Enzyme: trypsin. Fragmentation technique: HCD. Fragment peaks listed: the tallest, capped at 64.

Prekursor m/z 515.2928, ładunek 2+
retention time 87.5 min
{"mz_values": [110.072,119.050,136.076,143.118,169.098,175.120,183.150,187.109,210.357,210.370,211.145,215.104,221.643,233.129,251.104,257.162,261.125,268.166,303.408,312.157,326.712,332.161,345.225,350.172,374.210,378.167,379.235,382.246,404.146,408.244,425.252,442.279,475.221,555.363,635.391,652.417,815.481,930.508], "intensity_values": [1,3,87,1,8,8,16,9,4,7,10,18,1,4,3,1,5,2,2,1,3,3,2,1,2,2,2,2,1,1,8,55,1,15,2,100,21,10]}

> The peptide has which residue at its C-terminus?
It is arginine (R).

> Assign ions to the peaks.
175.120 is y1 +R; 345.225 is y3 +AV; 442.279 is y4 +P; 221.643 is y4++; 555.363 is y5 +L; 652.417 is y6 +P; 326.712 is y6++; 815.481 is y7 +Y; 408.244 is y7++; 930.508 is y8 +D; 215.104 is b2 +VD; 378.167 is b3 +Y; 475.221 is b4 +P; 257.162 is y2-NH3; 425.252 is y4-NH3; 635.391 is y6-NH3; 187.109 is a2; 350.172 is a3; 169.098 is int(PA); 183.150 is int(PL-CO); 211.145 is int(PL); 233.129 is int(YP-CO); 261.125 is int(YP); 268.166 is int(PAV); 374.210 is int(YPL); 379.235 is int(PLPA); 136.076 is imm(Y)

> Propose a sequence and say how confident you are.
VDYPLPAVR 99%

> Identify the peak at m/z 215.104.
m/z 215.104 corresponds to b2, i.e. the first 2 residues (VD), charge 1+.

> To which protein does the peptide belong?
Cytochrome c oxidase subunit 4 (COX4, Q9VIQ8), residues 56 to 64.